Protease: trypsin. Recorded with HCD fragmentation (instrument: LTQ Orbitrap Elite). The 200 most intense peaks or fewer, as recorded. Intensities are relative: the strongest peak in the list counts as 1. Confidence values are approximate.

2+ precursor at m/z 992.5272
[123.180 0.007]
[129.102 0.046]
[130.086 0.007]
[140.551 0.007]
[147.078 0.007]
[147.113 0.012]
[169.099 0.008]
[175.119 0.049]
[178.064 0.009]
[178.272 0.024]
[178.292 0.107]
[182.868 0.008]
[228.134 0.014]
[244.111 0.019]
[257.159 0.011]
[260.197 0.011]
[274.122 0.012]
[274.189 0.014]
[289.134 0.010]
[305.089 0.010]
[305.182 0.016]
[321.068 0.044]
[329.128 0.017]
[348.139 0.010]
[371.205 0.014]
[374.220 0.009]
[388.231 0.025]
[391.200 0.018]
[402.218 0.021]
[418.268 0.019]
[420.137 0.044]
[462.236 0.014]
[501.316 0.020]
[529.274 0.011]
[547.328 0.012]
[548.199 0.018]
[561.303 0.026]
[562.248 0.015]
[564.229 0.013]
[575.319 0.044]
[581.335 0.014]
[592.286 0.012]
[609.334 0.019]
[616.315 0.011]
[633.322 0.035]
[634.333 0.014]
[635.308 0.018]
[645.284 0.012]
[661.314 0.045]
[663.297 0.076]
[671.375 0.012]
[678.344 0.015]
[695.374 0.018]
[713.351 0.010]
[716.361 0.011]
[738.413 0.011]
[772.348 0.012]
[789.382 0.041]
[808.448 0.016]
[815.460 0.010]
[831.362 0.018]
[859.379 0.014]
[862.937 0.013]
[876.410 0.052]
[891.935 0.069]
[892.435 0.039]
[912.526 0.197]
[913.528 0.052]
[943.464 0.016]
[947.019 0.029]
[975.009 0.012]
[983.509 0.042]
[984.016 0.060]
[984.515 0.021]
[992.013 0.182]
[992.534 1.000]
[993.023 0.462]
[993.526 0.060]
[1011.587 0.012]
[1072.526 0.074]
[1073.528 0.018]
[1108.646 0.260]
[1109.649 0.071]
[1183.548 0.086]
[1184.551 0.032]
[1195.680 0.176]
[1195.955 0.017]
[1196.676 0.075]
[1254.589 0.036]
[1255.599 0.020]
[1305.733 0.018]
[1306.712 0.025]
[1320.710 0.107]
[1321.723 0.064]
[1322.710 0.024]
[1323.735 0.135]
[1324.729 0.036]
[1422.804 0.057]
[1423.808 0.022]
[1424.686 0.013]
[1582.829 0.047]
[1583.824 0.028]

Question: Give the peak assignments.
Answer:
- y10, 1108.65
- y8, 912.53
- y11, 1195.68
- y12, 1323.74
- y11 iso1, 1196.68
- b9, 1072.53
- y10 iso1, 1109.65
- precursor-NH3 2+, 984.02
- y13, 1422.80
- y8 iso1, 913.53
- b7, 876.41
- y1, 175.12
- y14, 1582.83
- b5, 661.31
- internal C[Carbamidomethyl]C[Carbamidomethyl], 321.07
- internal C[Carbamidomethyl]C[Carbamidomethyl]V, 420.14
- precursor-H2O 2+, 983.51
- b6, 789.38
- y12 iso1, 1324.73
- a5, 633.32
- y14 iso1, 1583.82
- y3, 388.23
- y12-NH3, 1306.71
- y13 iso1, 1423.81
- precursor-NH3 2+ iso1, 984.52
- b3, 402.22
- y4, 501.32
- y12-H2O, 1305.73
- b9 iso1, 1073.53
- internal C[Carbamidomethyl]C[Carbamidomethyl]VQ, 548.20
- b4, 562.25
- b7-NH3, 859.38
- internal VQ, 228.13
- y2, 274.19
- y3-NH3, 371.21
- y15-H2O 2+, 862.94
- y9, 1011.59
- b6-NH3, 772.35
- internal LC[Carbamidomethyl], 274.12
- y2-NH3, 257.16
- a3, 374.22

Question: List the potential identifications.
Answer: KLC[Carbamidomethyl]C[Carbamidomethyl]VQSPVPSQVINVR (99%)
Likely interfering peptide: SNPGGFGIAPHC[Carbamidomethyl]LDEGTVR, charge 2, m/z 992.47; its peaks: y5 561.30, y10 1183.55, y11 1254.59, y13 1424.69